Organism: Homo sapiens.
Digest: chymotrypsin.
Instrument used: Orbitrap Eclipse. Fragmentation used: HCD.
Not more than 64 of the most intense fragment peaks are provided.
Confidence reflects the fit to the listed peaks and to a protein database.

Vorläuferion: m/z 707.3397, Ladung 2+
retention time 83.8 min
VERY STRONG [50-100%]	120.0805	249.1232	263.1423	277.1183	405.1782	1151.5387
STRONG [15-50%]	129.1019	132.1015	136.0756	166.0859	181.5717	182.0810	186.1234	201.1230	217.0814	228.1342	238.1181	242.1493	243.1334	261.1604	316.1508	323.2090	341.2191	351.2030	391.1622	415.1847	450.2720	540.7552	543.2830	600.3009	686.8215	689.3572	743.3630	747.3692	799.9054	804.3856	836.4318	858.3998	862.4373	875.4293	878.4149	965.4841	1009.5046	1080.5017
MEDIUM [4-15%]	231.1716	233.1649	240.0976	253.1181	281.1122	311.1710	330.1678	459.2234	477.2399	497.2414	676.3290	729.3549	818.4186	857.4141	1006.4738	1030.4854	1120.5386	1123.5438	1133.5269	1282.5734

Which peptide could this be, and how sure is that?
FEQFGKVEDAML
ID confidence: 99%

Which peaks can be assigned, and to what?
- immonium F, 120.0805
- a2+, 249.1232
- b10+, 1151.5387
- b2+, 277.1183
- b3+, 405.1782
- y2+, 263.1423
- b9+, 1080.5017
- y1+, 132.1015
- y9+, 1009.5046
- y8+, 862.4373
- b7+, 836.4318
- b9++, 540.7552
- int VEDA, 415.1847
- int GK, 186.1234
- b8+, 965.4841
- a10+, 1123.5438
- y10-NH3+, 1120.5386
- b7-H2O+, 818.4186
- b10-H2O+, 1133.5269
- b11+, 1282.5734